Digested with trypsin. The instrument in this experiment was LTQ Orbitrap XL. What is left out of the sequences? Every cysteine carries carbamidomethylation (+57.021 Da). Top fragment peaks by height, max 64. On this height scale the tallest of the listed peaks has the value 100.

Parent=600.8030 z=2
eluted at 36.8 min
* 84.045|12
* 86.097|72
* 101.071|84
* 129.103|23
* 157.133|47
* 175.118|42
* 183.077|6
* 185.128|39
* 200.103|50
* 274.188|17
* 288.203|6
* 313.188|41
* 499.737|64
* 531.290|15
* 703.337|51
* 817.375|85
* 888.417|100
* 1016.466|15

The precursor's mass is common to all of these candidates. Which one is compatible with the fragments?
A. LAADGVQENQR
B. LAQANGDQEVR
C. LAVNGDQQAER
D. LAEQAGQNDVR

B
The number of matched b and y ions is 3 for A, 9 for B, 3 for C and 4 for D.

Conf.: high
Interpreted peaks: 175.118 -> y1 | 274.188 -> y2 | 531.290 -> y4 | 703.337 -> y6 | 817.375 -> y7 | 888.417 -> y8 | 1016.466 -> y9 | 185.128 -> b2 | 313.188 -> b3 | 499.737 -> y9-H2O 2+ | 157.133 -> a2 | 200.103 -> int(AQ) | 84.045 -> immonium E-H2O | 86.097 -> immonium L/I | 101.071 -> immonium Q